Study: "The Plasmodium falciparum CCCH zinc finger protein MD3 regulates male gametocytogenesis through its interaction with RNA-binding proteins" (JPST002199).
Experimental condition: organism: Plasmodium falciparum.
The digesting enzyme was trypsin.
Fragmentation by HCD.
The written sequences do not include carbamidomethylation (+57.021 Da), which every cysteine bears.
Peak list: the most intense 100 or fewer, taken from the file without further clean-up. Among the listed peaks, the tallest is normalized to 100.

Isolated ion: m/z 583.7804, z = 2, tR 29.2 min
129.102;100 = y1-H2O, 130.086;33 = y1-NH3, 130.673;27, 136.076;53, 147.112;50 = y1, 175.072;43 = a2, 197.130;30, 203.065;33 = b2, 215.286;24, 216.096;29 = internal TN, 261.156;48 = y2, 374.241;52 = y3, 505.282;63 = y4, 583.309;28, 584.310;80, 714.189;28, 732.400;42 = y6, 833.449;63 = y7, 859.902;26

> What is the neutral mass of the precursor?
Taking the proton mass 1.00728 off the m/z and then multiplying by 2 gives 1165.546 Da.

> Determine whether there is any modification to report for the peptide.
None.

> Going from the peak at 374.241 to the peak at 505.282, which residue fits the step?
The step is 131.041; methionine (M) has residue mass 131.040 and matches it.

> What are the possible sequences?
{"DSMTNIMLNK": 0.99}